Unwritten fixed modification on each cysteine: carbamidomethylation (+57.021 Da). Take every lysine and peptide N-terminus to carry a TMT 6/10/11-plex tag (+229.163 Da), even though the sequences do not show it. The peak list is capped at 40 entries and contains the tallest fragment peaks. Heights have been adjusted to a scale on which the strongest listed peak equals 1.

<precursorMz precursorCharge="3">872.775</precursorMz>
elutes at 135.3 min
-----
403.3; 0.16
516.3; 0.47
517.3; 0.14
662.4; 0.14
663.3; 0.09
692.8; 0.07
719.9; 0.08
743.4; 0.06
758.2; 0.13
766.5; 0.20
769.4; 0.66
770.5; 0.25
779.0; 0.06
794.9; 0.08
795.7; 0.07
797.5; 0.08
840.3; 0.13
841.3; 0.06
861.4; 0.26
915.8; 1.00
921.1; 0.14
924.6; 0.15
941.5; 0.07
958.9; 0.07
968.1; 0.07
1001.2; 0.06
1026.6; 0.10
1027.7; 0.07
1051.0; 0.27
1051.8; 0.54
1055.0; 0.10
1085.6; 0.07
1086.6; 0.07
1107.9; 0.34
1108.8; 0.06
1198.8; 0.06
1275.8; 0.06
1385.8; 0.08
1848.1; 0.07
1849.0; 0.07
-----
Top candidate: TGPGSGGPSVDGWFGSTAPGVLPMR (probable)
Theoretical neutral mass: 2615.3005 Da
Protein: Transcriptional repressor protein-related (PAPYR_7860, A0ABQ8UC19)
Position in protein: 1458-1482
Protein's organism: Paratrimastix pyriformis
Measured neutral mass: 2615.303 Da
Fragment annotation:
b18-H2O^2	915.8
y7	769.4
y4	516.3
b22^2	1107.9
b21^2	1051.0
y7 13C	770.5
b14^2	766.5
y3	403.3
b18^2 or y9-NH3	924.6
y4 13C	517.3
b8 or y8	840.3
b10	1026.6
b15^2	794.9
b18	1848.1
y11	1085.6
b13^2	692.8
b18 13C	1849.0
y9	941.5
b10 13C	1027.7
b12	1198.8
b7	743.4

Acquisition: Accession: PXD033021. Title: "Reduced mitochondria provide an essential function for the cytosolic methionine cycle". Sample: Paratrimastix pyriformis. Conditions of this sample: material: cells; tmt channels: differential centrifugation subcellular fractions (LOPIT). Digested with trypsin. Spectra were acquired by CID fragmentation; the instrument was Orbitrap Fusion. The fragment scans are low resolution (about ±0.5 m/z).